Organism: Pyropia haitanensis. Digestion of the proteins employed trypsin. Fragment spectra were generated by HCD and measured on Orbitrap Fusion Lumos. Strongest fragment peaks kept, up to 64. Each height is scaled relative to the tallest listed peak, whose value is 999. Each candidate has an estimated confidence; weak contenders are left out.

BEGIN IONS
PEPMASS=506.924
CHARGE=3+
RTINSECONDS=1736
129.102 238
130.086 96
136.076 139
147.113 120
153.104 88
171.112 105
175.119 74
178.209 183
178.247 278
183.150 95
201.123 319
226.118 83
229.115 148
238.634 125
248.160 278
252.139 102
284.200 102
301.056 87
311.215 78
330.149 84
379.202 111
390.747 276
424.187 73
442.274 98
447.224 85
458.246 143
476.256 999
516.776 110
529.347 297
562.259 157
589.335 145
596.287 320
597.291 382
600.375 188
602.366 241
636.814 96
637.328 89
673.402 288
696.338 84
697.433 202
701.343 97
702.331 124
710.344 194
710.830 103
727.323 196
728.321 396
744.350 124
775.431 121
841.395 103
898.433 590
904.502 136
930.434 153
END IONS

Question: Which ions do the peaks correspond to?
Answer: y1 +K 147.113; y2 +T 248.160; y3 +M 379.202; y4 +P 476.256; y4 2+ 238.634; y5 +I 589.335; y6 +W 775.431; y8 2+ +KE 516.776; y11 2+ +EEE 710.344; b2 +VE 229.115; b6 744.350; b7 +W 930.434; y1-H2O 129.102; y1-NH3 130.086; y4-H2O 458.246; y10-H2O 2+ 636.814; y11-H2O 2+ 701.343; b5-H2O 597.291; b6-NH3 727.323; b9-NH3 2+ 562.259; a2 201.123; int. PMT 330.149

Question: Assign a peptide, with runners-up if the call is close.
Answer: VEEEKEWIPMTK (confidence 99%)